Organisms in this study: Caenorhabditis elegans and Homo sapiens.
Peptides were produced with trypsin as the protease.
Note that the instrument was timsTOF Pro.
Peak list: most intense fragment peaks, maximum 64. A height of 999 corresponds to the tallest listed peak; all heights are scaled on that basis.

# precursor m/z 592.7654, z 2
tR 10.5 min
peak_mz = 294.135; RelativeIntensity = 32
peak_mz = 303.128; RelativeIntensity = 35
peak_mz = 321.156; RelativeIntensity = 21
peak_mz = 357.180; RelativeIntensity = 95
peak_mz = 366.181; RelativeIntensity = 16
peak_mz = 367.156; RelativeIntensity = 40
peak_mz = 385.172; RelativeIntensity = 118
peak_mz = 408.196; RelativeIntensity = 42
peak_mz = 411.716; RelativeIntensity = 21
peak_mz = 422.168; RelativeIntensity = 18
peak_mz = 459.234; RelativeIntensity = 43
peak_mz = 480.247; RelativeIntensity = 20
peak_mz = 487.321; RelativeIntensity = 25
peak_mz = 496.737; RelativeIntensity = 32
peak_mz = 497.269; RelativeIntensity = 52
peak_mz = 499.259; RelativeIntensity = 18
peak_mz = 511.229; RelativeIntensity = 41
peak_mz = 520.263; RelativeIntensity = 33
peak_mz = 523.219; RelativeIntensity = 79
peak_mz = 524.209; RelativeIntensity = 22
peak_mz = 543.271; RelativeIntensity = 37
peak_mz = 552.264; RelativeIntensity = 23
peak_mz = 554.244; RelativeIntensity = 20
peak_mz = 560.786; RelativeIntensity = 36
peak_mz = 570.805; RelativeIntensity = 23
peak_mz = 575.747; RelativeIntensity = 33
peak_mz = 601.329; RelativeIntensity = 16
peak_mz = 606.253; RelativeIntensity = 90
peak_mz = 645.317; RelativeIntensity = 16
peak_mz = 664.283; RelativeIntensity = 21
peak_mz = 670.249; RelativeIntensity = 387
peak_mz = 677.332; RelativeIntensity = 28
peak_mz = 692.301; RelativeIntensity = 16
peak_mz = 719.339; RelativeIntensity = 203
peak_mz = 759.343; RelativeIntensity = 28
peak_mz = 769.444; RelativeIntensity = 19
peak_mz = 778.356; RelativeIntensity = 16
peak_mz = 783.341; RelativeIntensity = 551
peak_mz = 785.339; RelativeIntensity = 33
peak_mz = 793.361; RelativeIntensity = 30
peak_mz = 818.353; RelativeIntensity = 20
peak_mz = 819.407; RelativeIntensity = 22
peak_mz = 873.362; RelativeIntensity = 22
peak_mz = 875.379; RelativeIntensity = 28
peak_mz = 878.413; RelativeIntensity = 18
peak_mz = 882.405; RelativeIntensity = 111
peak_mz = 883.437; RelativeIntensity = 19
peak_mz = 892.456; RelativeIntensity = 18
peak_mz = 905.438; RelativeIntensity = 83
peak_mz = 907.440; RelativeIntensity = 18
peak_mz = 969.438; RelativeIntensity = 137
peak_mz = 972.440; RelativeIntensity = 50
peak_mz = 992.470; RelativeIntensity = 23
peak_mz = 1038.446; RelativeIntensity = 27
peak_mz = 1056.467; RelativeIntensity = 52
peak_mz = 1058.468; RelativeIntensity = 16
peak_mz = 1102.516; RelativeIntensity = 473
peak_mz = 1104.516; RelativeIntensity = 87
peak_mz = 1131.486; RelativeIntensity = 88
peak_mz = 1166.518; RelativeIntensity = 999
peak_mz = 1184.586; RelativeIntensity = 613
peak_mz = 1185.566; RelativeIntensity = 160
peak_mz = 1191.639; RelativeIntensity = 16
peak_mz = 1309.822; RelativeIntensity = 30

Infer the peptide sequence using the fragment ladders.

Converting the precursor at m/z 592.7654 (2+) to neutral mass gives 1183.516 Da.

Stepping through the y ions from the C-terminus, beginning from water plus a proton (19.018):
y? 408.196: +389.178 = a stretch of undetermined residues
y? 523.219: +115.023 = D
y? 670.249: +147.030 = M(+15.99)
y? 783.341: +113.092 = L/I
y? 882.405: +99.064 = V
y? 969.438: +87.033 = S
y? 1056.467: +87.029 = S
From the final y ion to the whole peptide (MH+): 128.06 = Q

What the steps support is QSSVLM(ox)D<389.178>; they leave the rest open. Mass does not tell L from I, so L stands for either.

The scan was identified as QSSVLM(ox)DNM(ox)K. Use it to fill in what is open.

389.178 = NM(ox)K (calculated 389.173)
The whole peptide comes to 1183.521 Da, against 1183.516 measured.

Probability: 99%
Labelled peaks: 408.196 y3+; 523.219 y4+; 670.249 y5+; 783.341 y6+; 882.405 y7+; 969.438 y8+; 1056.467 y9+; 303.128 b3+; 606.253 y5-CH4SO+; 719.339 y6-CH4SO+; 905.438 y8-CH4SO+; 992.470 y9-CH4SO+; 1038.446 y9-H2O+; 385.172 b4-NH3+; 497.269 b5-H2O+; 759.343 b7-H2O+; 873.362 b8-H2O+